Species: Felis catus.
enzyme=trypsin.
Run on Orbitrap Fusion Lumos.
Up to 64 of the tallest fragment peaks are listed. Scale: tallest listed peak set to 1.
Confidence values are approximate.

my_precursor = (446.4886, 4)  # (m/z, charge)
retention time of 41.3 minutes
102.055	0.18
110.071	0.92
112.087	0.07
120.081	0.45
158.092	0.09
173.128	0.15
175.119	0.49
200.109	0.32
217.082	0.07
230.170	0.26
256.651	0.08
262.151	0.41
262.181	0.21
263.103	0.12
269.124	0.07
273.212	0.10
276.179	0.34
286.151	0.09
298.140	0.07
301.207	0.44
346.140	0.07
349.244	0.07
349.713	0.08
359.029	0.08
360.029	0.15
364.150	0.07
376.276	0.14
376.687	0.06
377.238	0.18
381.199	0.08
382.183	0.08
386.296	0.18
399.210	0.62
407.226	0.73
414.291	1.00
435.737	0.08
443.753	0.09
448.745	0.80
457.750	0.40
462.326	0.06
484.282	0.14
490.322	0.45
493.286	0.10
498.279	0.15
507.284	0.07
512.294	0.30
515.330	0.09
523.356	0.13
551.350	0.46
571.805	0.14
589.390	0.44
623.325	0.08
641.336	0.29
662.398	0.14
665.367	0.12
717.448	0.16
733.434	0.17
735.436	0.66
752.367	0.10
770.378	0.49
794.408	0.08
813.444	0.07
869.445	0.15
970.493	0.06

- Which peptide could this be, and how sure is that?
  [TMT6plex]-ALHFDTVEEIHSR
Reliability: confident
Next best: none found

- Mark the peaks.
  - immonium E, 102.055
- immonium H, 110.071
- immonium R-17, 112.087
- immonium F, 120.081
- y1-17, 158.092
- y1, 175.119
- y3^2+, 200.109
- internal-DT, 217.082
- tag ion, 230.170
- y4^2+, 256.651
- y2, 262.151
- internal-FD, 263.103
- a1, 273.212
- b3^2+, 276.179
- b1, 301.207
- internal-FDT-18, 346.140
- b4^2+, 349.713
- internal-FDT, 364.150
- y6-18^2+, 376.687
- y3-18, 381.199
- y3-17, 382.183
- a2, 386.296
- y3, 399.210
- b5^2+, 407.226
- b2, 414.291
- b6-18^2+, 448.745
- b6^2+, 457.750
- b7-18^2+, 498.279
- b7^2+, 507.284
- y4, 512.294
- a3, 523.356
- b3, 551.350
- b8^2+, 571.805
- y5-18, 623.325
- y5, 641.336
- y6-18, 752.367
- y6, 770.378
- b5, 813.444
- y7, 869.445
- y8, 970.493

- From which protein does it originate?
  Serpin domain-containing protein (SERPINB1, A0ABI7ZJH1), residues 133 to 145.

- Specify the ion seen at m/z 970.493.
  The peak at m/z 970.493 comes from y8, that is, the last 8 residues (TVEEIHSR), charge 1+.

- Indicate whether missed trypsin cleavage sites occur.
  Zero missed sites.